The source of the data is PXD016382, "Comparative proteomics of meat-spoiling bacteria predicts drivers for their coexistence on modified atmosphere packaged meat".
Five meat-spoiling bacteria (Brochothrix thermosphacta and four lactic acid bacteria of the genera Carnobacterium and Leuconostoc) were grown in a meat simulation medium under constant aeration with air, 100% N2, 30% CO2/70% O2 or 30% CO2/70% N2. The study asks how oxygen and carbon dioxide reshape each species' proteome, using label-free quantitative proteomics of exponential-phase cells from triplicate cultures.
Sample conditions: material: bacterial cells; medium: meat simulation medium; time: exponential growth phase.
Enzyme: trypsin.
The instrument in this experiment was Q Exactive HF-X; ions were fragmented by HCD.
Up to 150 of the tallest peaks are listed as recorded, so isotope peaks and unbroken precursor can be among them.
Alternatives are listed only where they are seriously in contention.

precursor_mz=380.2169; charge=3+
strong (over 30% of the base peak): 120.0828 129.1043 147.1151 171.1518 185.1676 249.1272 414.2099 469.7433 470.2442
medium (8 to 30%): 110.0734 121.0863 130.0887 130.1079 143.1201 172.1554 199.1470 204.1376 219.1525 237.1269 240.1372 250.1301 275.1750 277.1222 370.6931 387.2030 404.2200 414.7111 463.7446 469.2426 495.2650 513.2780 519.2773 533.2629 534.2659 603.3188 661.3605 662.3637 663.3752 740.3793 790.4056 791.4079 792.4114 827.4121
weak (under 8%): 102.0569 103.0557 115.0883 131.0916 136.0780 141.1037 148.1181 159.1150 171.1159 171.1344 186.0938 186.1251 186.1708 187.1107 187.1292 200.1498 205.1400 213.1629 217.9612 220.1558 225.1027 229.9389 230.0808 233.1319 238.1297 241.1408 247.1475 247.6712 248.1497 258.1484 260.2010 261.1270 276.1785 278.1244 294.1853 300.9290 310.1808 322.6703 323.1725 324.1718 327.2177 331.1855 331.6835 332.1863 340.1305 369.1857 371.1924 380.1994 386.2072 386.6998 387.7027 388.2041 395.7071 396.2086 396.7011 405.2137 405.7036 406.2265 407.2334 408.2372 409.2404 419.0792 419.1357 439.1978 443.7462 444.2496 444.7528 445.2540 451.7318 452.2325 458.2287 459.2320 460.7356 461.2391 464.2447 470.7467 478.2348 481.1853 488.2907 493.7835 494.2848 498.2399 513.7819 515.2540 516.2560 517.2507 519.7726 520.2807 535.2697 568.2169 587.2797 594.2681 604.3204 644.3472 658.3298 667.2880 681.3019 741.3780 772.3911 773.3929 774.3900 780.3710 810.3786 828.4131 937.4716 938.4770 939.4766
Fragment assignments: 147.12 is y1, 260.20 is y2, 488.29 is y4, 603.32 is y5, 740.38 is y6, 370.69 is y6++, 827.41 is y7, 414.21 is y7++, 463.74 is y8++, 513.28 is y9++, 213.16 is b2, 129.10 is y1-H2O, 130.09 is y1-NH3, 810.38 is y7-NH3, 185.17 is a2, 324.17 is VSH internal, 340.13 is SHD internal, 439.20 is VSHD internal, 481.19 is HDNN internal, 110.07 is imm. H, 130.11 is y1-H2O isotope, 131.09 is y1-NH3 isotope, 148.12 is y1 isotope, 186.17 is a2 isotope, 371.19 is y6++ isotope, 414.71 is y7++ isotope, 464.24 is y8++ isotope, 513.78 is y9++ isotope, 604.32 is y5 isotope, 741.38 is y6 isotope, 828.41 is y7 isotope
First choice: LVVSHDNNLK (prob. 0.99)
Mods: none | Elemental formula: C49H83N15O16 | Calculated mass: 1137.6142 Da | Precursor mass error: +12.8 ppm | Backbone bonds with an ion: 8 of 9 | Protein's organism: Brochothrix thermosphacta | Residues the ladder does not order: none